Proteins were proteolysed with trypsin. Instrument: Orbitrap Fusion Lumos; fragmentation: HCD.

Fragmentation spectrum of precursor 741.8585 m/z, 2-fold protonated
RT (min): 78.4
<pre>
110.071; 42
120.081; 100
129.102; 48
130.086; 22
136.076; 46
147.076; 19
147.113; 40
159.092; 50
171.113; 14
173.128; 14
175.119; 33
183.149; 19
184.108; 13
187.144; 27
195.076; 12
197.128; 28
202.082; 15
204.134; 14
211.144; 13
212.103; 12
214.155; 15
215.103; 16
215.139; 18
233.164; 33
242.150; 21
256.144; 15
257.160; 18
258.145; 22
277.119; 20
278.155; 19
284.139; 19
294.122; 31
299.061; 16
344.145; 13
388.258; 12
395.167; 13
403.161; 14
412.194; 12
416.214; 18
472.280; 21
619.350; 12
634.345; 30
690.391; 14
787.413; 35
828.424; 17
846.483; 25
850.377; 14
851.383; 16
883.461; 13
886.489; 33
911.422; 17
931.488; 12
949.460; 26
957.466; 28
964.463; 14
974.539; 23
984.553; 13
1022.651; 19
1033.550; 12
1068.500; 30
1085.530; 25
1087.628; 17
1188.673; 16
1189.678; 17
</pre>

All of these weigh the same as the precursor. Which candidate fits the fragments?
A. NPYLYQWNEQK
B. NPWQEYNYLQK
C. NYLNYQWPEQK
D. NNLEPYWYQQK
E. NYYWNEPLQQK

It is B, NPWQEYNYLQK. Matches (b and y ions) = 2 for A, 6 for B, 1 for C, 1 for D and 1 for E.

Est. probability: 90%
Annotated peaks:
147.113 → y1
388.258 → y3
828.424 → y6
957.466 → y7
1085.530 → y8
212.103 → b2
129.102 → y1-H2O
130.086 → y1-NH3
257.160 → y2-H2O
258.145 → y2-NH3
1068.500 → y8-NH3
195.076 → b2-NH3
184.108 → a2
136.076 → imm(Y)
159.092 → imm(W)